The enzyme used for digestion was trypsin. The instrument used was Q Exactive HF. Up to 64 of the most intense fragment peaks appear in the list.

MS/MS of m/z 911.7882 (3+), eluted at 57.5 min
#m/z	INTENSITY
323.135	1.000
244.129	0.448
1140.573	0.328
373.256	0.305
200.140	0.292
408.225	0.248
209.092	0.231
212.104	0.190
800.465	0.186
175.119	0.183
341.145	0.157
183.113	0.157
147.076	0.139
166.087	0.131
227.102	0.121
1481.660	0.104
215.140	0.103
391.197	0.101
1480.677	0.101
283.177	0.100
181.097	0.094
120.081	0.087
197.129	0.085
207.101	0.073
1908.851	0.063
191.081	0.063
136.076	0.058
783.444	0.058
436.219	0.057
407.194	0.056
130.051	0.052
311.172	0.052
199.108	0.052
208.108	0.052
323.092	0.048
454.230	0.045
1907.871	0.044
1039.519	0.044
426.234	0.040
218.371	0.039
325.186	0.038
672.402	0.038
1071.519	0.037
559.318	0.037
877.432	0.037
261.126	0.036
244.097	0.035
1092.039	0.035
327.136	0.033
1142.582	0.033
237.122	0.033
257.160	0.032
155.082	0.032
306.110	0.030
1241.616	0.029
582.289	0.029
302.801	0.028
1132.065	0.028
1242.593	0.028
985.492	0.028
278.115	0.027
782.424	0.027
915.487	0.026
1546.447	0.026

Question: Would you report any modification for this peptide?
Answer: No modification to report.

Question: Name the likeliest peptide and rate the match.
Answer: EPNIPGGVSEAGLRDYYDQIADVVR - 99%

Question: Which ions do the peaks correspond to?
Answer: 136.076 [Y immonium]; 155.082 [int(PG)]; 175.119 [y1]; 199.108 [a2]; 209.092 [b2-H2O]; 212.104 [int(PN)]; 227.102 [b2]; 244.129 [int(GVS)]; 257.160 [y2-NH3]; 311.172 [int(PGGV)]; 323.135 [b3-H2O]; 325.186 [int(PNI)]; 327.136 [int(YY)]; 341.145 [b3]; 373.256 [y3]; 426.234 [a4]; 436.219 [b4-H2O]; 454.230 [b4]; 559.318 [y5]; 672.402 [y6]; 783.444 [y7-NH3]; 800.465 [y7]; 915.487 [y8]; 985.492 [y17++]; 1092.039 [y20++]; 1132.065 [y21-NH3++]; 1140.573 [y21++]; 1241.616 [y10]